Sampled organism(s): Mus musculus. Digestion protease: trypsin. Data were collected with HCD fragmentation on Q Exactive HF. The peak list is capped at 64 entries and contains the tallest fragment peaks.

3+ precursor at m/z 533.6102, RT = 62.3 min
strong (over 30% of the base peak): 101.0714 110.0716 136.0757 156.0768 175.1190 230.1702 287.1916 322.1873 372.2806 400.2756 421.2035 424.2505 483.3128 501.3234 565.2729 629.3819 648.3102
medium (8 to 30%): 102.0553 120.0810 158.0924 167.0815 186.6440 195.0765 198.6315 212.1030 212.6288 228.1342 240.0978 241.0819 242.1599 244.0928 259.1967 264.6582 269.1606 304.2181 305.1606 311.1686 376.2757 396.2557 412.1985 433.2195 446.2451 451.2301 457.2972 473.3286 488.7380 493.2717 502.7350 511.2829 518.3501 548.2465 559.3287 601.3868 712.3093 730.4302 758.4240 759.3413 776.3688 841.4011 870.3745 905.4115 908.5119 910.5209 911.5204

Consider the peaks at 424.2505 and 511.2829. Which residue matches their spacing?
The gap equals 87.0324 and corresponds to serine (S), which has a residue mass of 87.0320.

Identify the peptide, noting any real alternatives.
[+229.1629]-GHSQSDYVLNIH
Assignment confidence: 99%
Alternative assignments: n/a

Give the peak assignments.
imm. Q = 101.0714, imm. H = 110.0716, imm. Y = 136.0757, y1 = 156.0768, b2(2+) = 212.6288, intact tag = 230.1702, a1 = 259.1967, y2 = 269.1606, b1 = 287.1916, b4-H2O(2+) = 311.1686, a2 = 396.2557, b6-H2O(2+) = 412.1985, b6(2+) = 421.2035, b2 = 424.2505, b3-H2O = 493.2717, b7(2+) = 502.7350, b3 = 511.2829, y11-NH3(2+) = 648.3102, y6 = 758.4240, b6 = 841.4011

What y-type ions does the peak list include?
y1, y2 and y6.

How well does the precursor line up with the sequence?
Expected m/z 533.6090; deviation +2.3 ppm.

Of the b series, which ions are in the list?
b1, b2, b3, b6 and b7.

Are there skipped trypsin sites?
No site was missed.